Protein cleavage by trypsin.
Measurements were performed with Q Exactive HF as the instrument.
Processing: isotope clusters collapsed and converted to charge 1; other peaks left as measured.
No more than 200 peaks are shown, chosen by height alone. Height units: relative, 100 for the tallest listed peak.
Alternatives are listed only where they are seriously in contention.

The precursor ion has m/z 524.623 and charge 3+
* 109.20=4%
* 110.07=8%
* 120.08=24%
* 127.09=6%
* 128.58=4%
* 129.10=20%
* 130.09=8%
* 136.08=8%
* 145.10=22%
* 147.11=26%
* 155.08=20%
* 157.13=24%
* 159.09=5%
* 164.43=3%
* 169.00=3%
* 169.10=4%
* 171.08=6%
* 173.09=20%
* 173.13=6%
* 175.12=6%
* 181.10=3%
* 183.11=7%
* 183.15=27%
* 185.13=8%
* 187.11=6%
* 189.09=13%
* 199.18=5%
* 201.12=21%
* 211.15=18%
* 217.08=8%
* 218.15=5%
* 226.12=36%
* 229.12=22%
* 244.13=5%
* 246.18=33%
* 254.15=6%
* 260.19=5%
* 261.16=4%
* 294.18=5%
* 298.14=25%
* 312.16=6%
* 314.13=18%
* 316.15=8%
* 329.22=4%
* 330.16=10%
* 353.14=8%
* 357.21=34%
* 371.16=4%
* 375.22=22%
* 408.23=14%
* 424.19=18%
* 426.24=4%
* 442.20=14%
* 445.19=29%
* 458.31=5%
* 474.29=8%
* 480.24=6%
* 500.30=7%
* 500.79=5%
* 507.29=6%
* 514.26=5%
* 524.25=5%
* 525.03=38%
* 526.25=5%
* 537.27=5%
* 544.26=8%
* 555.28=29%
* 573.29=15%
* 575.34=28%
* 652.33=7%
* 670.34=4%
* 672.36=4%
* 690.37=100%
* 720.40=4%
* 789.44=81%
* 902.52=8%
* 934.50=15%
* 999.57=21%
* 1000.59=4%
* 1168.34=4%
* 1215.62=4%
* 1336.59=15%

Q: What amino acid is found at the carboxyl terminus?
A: K = lysine.

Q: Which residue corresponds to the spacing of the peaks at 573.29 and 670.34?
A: The spacing of 97.05 matches proline (P), whose residue mass is 97.05.

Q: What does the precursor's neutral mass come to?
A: 1570.847 Da, where the mass equals 3 times (m/z − 1.00728).

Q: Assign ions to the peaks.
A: 147.11 [y1], 246.18 [y2], 375.22 [y3], 474.29 [y4], 575.34 [y5], 690.37 [y6], 789.44 [y7], 902.52 [y8], 999.57 [y9], 500.30 [y9++], 173.09 [b2], 244.13 [b3], 357.21 [b4], 573.29 [b6], 670.34 [b7], 129.10 [y1-H2O], 130.09 [y1-NH3], 672.36 [y6-H2O], 155.08 [b2-H2O], 226.12 [b3-H2O], 426.24 [b5-H2O], 555.28 [b6-H2O], 652.33 [b7-H2O], 145.10 [a2], 329.22 [a4], 157.13 [internal-AL-CO], 173.13 [internal-LS-CO], 183.11 [internal-LS-H2O], 183.15 [internal-PL-CO], 185.13 [internal-AL], 189.09 [internal-SE-CO], 201.12 [internal-LS], 211.15 [internal-PL], 217.08 [internal-SE], 229.12 [internal-VE], 298.14 [internal-VDT-H2O], 312.16 [internal-LSE-H2O], 314.13 [internal-SEP], 316.15 [internal-VDT], 330.16 [internal-LSE], 445.19 [internal-DTVE]

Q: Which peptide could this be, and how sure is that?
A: ATALSEPLVDTVEVK
How sure: 0.99

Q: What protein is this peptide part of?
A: HNRNP arginine N-methyltransferase (BJF96_g2242, A0A444S8E5), residues 200 to 214.